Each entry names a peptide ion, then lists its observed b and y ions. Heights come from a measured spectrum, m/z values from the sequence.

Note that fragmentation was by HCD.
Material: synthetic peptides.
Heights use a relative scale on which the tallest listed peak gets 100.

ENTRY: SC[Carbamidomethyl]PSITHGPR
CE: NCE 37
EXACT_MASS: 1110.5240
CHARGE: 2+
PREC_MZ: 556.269
│ Ion m/z │ Abundance (%) │ assignment │
│ 175.1190 │ 8.1 │ y1 │
│ 248.0699 │ 17.2 │ b2 │
│ 272.1717 │ 3.1 │ y2 │
│ 329.1932 │ 12.2 │ y3 │
│ 384.2116 │ 4.2 │ y7++ │
│ 432.7379 │ 20.8 │ y8++ │
│ 466.2521 │ 11.9 │ y4 │
│ 567.2997 │ 21.0 │ y5 │
│ 680.3839 │ 12.2 │ y6 │
│ 767.4158 │ 23.8 │ y7 │
│ 864.4686 │ 100.0 │ y8 │

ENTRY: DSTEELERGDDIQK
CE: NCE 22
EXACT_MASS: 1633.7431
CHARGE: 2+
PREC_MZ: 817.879
│ Ion m/z │ Abundance (%) │ assignment │
│ 147.1128 │ 36.2 │ y1 │
│ 275.1714 │ 39.5 │ y2 │
│ 388.2554 │ 83.1 │ y3 │
│ 503.2824 │ 38.7 │ y4 │
│ 562.1991 │ 8.4 │ b5 │
│ 601.8042 │ 16.2 │ y10++ │
│ 624.2548 │ 12.7 │ b11++ │
│ 675.3308 │ 10.8 │ y6 │
│ 680.7968 │ 8.3 │ b12++ │
│ 716.8494 │ 12.5 │ y12++ │
│ 744.8260 │ 13.5 │ b13++ │
│ 760.3654 │ 100.0 │ y13++ │
│ 804.3257 │ 7.8 │ b7 │
│ 831.4319 │ 14.6 │ y7 │
│ 1132.4753 │ 26.5 │ b10 │
│ 1202.6012 │ 7.8 │ y10 │
│ 1247.5022 │ 67.8 │ b11 │
│ 1360.5863 │ 39.2 │ b12 │
│ 1488.6449 │ 36.1 │ b13 │

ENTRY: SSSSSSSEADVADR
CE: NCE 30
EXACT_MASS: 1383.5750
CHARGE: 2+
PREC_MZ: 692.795
│ Ion m/z │ Abundance (%) │ assignment │
│ 175.0713 │ 39.4 │ b2 │
│ 175.1190 │ 23.8 │ y1 │
│ 262.1034 │ 6.4 │ b3 │
│ 290.1459 │ 8.4 │ y2 │
│ 349.1354 │ 6.2 │ b4 │
│ 361.1830 │ 36.5 │ y3 │
│ 460.2514 │ 34.6 │ y4 │
│ 575.2784 │ 37.4 │ y5 │
│ 646.3155 │ 55.5 │ y6 │
│ 649.2787 │ 6.0 │ y13++ │
│ 775.3581 │ 43.1 │ y7 │
│ 862.3901 │ 79.9 │ y8 │
│ 949.4221 │ 100.0 │ y9 │
│ 1036.4541 │ 79.2 │ y10 │
│ 1123.4862 │ 42.9 │ y11 │
│ 1210.5182 │ 26.0 │ y12 │

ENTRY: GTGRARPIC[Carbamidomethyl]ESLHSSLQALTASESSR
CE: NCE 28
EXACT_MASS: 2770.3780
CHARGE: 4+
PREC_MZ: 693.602
│ Ion m/z │ Abundance (%) │ assignment │
│ 175.1190 │ 3.4 │ y1 │
│ 349.1830 │ 4.9 │ y3 │
│ 425.7169 │ 1.4 │ y8++ │
│ 478.2256 │ 5.0 │ y4 │
│ 479.2456 │ 9.3 │ b13+++ │
│ 508.2563 │ 11.6 │ b14+++ │
│ 525.2647 │ 5.1 │ y10++ │
│ 537.2670 │ 15.3 │ b15+++ │
│ 565.2576 │ 23.5 │ y5 │
│ 574.9617 │ 15.7 │ b16+++ │
│ 617.6478 │ 83.5 │ b17+++ │
│ 636.2947 │ 32.2 │ y6 │
│ 641.3269 │ 100.0 │ b18+++ │
│ 649.8353 │ 8.6 │ b12++ │
│ 679.0215 │ 23.3 │ b19+++ │
│ 712.7042 │ 9.3 │ b20+++ │
│ 718.3648 │ 13.3 │ b13++ │
│ 736.3832 │ 4.8 │ b21+++ │
│ 737.3424 │ 58.8 │ y7 │
│ 761.8808 │ 2.3 │ b14++ │
│ 805.3968 │ 7.6 │ b15++ │
│ 837.4187 │ 2.6 │ b24+++ │
│ 850.4265 │ 29.1 │ y8 │
│ 861.9388 │ 15.1 │ b16++ │
│ 921.4636 │ 30.2 │ y9 │
│ 925.9681 │ 7.4 │ b17++ │
│ 961.4867 │ 4.7 │ b18++ │
│ 1018.0287 │ 2.9 │ b19++ │
│ 1049.5222 │ 12.5 │ y10 │
│ 1249.6383 │ 2.5 │ y12 │